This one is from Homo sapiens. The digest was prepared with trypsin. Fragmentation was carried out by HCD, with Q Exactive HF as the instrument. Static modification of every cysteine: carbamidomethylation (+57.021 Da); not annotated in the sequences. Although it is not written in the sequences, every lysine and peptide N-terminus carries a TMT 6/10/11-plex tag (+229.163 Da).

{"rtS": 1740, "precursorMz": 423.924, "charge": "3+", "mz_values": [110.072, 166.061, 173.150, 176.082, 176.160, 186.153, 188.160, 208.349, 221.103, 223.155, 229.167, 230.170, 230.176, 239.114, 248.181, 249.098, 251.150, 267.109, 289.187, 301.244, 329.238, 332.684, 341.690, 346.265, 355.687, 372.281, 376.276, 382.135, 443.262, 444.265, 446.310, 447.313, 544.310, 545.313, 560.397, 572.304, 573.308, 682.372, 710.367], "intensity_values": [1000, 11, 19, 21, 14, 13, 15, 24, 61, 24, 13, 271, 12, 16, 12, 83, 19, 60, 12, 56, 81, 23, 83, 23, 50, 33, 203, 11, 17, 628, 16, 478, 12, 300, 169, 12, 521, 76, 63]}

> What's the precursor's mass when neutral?
The m/z less the proton mass (1.00728), all multiplied by 3, is 1268.750 Da.

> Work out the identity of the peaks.
376.276 y(1); 447.313 y(2); 560.397 y(3); 329.238 b(1); 444.265 b(2); 573.308 b(3); 710.367 b(4); 355.687 b(4)++; 301.244 a(1); 545.313 a(3); 682.372 a(4); 223.155 HL-CO internal; 239.114 EH-CO internal; 249.098 EH-H2O internal; 251.150 HL internal; 267.109 EH internal; 382.135 DEH internal; 110.072 imm H; 230.170 tag ion

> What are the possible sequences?
VDEHLAK (near certain)

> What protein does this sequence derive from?
Annexin A3 (ANXA3, P12429), residues 170 to 176.

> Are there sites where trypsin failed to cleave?
None.

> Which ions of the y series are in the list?
y1, y2 and y3.